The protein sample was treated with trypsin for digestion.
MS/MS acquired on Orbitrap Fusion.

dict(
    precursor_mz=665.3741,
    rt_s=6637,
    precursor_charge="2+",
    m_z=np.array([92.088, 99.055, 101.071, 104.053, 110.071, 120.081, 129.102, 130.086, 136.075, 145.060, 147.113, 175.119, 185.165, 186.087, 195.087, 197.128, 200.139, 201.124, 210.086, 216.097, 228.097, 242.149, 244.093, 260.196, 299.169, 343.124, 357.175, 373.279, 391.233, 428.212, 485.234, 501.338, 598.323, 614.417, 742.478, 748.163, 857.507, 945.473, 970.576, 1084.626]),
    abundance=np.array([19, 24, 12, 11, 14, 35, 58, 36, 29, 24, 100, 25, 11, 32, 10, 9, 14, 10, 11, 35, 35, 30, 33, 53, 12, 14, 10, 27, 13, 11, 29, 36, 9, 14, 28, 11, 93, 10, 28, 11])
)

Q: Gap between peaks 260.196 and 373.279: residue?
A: The separation is 113.083, consistent with leucine or isoleucine (L/I) at residue mass 113.084.

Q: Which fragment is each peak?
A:
m/z 147.113: y(1)
m/z 260.196: y(2)
m/z 373.279: y(3)
m/z 501.338: y(4)
m/z 614.417: y(5)
m/z 742.478: y(6)
m/z 857.507: y(7)
m/z 1084.626: y(9)
m/z 145.060: b(2)
m/z 129.102: y(1)-H2O
m/z 130.086: y(1)-NH3
m/z 228.097: b(3)-H2O
m/z 343.124: b(4)-NH3
m/z 216.097: int(TN)
m/z 242.149: int(QI)
m/z 244.093: int(DQ)
m/z 357.175: int(LDQ)
m/z 485.234: int(DQIQ)
m/z 101.071: imm(Q)

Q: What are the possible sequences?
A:
1. GSTNLDQIQIIK (near certain)

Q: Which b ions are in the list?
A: b2.

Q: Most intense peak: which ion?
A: m/z 147.113 is y(1): the last residue (K), charge 1+.

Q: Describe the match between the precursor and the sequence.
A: Calc. m/z 665.3723, error +2.8 ppm.

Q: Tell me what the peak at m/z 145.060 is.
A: mz=145.060; ion=b(2); description=the first 2 residues (GS), charge 1+